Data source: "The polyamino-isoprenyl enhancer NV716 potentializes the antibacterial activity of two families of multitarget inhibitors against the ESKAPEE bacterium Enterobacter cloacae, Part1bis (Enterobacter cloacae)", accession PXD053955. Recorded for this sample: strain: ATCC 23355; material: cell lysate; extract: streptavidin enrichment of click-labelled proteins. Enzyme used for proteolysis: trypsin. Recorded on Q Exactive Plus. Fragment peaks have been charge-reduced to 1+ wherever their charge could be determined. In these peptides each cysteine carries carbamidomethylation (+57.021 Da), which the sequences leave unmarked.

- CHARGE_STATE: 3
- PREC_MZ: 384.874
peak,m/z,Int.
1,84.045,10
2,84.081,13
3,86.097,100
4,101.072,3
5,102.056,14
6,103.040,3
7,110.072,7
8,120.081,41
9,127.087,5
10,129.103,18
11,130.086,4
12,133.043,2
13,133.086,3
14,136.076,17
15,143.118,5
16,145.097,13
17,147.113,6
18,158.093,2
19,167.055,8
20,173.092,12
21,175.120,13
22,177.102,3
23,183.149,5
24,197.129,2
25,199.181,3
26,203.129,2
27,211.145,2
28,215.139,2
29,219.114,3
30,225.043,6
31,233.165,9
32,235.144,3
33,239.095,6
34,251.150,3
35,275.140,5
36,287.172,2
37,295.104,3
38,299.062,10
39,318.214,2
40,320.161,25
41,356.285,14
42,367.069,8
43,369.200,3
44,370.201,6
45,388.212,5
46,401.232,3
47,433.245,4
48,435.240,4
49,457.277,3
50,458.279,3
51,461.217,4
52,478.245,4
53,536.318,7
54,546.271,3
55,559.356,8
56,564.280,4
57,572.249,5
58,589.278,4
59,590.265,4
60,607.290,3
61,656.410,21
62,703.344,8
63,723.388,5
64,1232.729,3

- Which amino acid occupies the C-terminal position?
  Lysine, symbol K.

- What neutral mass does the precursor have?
  1151.600 Da, which is the difference m/z − 1.00728 multiplied by 3.

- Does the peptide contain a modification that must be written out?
  Yes, it is modified: carbamylation on K8.

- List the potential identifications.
  * TAFILECK(+43.01)K (90%)

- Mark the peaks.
  147.113,y1
318.214,y2
478.245,y3
607.290,y4
173.092,b2
320.161,b3
433.245,b4
129.103,y1-H2O
130.086,y1-NH3
461.217,y3-NH3
589.278,y4-H2O
590.265,y4-NH3
703.344,y5-NH3
145.097,a2
219.114,internal AF
84.045,Imm-E-H2O
84.081,Imm-K-NH3
86.097,Imm-L/I
102.056,Imm-E
120.081,Imm-F
133.043,Imm-C(cam)

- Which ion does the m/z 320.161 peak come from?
  The signal at m/z 320.161 is annotated b3: the first 3 residues (TAF), charge 1+.

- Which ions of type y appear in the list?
  y1, y2, y3 and y4.